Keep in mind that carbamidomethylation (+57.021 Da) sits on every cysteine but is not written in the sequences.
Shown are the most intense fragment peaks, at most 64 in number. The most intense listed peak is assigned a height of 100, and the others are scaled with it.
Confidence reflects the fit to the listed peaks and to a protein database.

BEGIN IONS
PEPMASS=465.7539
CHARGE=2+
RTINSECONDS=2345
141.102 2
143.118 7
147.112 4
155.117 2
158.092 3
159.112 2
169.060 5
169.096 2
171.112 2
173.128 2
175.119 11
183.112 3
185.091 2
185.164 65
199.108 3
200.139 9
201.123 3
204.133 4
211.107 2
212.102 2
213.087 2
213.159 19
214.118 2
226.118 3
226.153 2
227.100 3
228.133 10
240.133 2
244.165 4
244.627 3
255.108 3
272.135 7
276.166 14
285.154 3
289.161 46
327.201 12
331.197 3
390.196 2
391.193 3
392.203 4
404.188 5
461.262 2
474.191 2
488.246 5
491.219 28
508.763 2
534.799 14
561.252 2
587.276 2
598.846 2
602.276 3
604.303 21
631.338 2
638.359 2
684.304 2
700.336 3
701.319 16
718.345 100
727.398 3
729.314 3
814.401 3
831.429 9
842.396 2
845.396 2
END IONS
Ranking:
1) VINLSDNR (very likely)
2) VLNLSDNR (long shot)
PTMs: none
Elemental formula: C38H67N13O14
Matched intensity: 74%
Bond coverage: 7 of 7
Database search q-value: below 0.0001
Neutral mass: 929.493 Da
Residues whose order the peaks leave open: none
Matched peaks (best match): 158.092 -> y1-NH3; 173.128 -> internal LS-CO; 175.119 -> y1; 183.112 -> internal LS-H2O; 185.164 -> a2; 200.139 -> internal IN-CO; 201.123 -> internal LS; 213.159 -> b2; 228.133 -> internal IN; 272.135 -> y2-NH3; 289.161 -> y2; 327.201 -> b3; 404.188 -> y3; 474.191 -> y4-NH3; 491.219 -> y4; 587.276 -> y5-NH3; 604.303 -> y5; 700.336 -> y6-H2O; 701.319 -> y6-NH3; 718.345 -> y6; 814.401 -> y7-NH3; 831.429 -> y7

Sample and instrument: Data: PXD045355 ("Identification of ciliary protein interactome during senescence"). The sample is from Homo sapiens. Sample details: strain: RPTEC/TERT1; material: renal proximal tubular epithelial cells; genotype: APEX2 only; extract: streptavidin enrichment of biotinylated proteins. The peptides come from proteins digested with trypsin. Acquisition was done on Q Exactive.